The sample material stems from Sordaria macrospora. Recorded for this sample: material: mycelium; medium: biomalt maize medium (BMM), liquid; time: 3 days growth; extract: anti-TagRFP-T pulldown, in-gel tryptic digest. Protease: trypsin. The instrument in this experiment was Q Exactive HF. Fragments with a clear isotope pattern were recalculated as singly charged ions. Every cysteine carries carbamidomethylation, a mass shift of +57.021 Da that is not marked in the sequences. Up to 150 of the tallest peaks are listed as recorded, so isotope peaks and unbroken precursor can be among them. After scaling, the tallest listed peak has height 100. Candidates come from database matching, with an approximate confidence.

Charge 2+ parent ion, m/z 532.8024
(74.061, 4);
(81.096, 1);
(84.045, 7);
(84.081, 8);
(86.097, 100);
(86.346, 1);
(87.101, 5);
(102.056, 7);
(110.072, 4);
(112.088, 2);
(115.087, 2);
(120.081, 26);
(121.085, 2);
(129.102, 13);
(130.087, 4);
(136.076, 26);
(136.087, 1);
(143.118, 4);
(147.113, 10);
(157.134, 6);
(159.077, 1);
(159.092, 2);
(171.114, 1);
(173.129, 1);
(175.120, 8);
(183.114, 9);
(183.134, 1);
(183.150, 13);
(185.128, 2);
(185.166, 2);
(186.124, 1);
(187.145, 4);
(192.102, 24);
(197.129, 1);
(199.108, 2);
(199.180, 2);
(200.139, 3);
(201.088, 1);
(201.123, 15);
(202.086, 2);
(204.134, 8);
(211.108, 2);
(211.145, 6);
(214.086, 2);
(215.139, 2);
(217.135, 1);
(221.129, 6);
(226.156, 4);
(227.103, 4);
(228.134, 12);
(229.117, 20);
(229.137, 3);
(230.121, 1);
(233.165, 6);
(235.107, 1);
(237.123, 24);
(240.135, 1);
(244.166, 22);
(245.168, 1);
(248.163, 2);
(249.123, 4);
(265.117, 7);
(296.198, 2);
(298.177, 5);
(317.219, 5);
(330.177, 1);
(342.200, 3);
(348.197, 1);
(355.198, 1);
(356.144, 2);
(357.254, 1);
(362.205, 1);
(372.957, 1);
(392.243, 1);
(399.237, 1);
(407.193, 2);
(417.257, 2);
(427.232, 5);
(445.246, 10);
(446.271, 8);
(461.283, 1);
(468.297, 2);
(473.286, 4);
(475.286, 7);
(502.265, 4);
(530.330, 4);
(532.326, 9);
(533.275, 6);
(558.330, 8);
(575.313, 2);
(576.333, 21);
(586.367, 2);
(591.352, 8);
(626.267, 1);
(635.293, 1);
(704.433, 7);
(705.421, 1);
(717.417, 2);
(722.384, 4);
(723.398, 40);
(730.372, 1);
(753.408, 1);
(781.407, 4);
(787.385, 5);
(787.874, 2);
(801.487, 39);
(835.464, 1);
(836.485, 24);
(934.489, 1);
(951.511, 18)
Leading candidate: IDIFTGTLGK
Posterior probability: 0.99
Other possibilities: -
Modified residues: none; Explained intensity: 49%; Bonds covered: 8 of 9; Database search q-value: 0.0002; Observed mass: 1063.590 Da
Fragment annotation: 74.06 immonium T, 84.08 immonium K-NH3, 86.10 immonium L/I, 87.10 immonium L/I isotope, 120.08 immonium F, 121.09 immonium F isotope, 129.10 y1-H2O, 130.09 y1-NH3, 143.12 int LG-CO, 147.11 y1, 159.08 int TG, 171.11 int LG, 186.12 y2-H2O, 187.15 int TL-CO, 197.13 int TL-H2O, 201.12 a2, 204.13 y2, 211.11 b2-H2O, 215.14 int TL, 221.13 int FT-CO, 229.12 b2, 230.12 b2 isotope, 249.12 int FT, 317.22 y3, 342.20 b3, 362.21 y7++, 407.19 int FTGT, 475.29 y5, 576.33 y6, 723.40 y7, 730.37 b7-H2O, 836.49 y8, 934.49 y9-NH3, 951.51 y9